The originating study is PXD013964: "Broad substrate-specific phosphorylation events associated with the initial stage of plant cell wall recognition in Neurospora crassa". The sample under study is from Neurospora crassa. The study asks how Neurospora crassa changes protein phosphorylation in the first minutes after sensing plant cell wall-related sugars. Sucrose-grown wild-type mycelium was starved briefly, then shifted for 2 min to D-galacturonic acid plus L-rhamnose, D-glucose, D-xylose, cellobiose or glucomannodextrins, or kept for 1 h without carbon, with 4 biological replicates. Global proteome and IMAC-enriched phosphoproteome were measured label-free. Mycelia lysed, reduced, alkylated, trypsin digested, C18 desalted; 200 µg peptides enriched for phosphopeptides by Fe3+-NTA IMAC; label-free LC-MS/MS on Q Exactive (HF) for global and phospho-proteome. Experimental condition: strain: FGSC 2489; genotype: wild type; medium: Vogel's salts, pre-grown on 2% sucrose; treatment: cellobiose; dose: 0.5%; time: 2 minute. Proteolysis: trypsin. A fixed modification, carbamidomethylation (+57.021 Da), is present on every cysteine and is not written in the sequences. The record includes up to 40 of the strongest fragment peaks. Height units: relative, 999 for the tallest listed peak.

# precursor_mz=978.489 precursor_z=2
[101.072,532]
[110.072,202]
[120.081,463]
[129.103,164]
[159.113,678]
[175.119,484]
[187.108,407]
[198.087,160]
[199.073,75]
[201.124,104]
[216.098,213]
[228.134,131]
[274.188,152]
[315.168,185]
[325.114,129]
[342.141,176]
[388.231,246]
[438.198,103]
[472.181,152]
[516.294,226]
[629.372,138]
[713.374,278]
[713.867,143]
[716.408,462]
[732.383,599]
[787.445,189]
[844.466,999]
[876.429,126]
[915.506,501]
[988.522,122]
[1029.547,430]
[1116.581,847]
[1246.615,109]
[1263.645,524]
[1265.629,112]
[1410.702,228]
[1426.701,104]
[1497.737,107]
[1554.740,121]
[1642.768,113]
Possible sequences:
- SVQSGSFFSNAGASLQNVR | 90%
Modified residues: none | Matched intensity: 77% | Backbone bonds with an ion: 16 of 18 | Protein match: ATP synthase subunit G (NCU00644, Q7SI08) | Location: 125-143 | Taxon: Neurospora crassa | Neutral mass: 1954.963 Da | Order not fixed by the main ion series: S1-V2, S4-G5
Interpreted peaks: 175.119 y1; 274.188 y2; 388.231 y3; 516.294 y4; 629.372 y5; 716.408 y6; 787.445 y7; 844.466 y8; 915.506 y9; 1029.547 y10; 1116.581 y11; 1263.645 y12; 1410.702 y13; 1497.737 y14; 187.108 b2; 315.168 b3; 1246.615 y12-17; 876.429 y17-18^2; 159.113 a2; 198.087 int. QS-18; 201.124 int. SL; 216.098 int. QS; 228.134 int. VQ; 101.072 Q immonium; 120.081 F immonium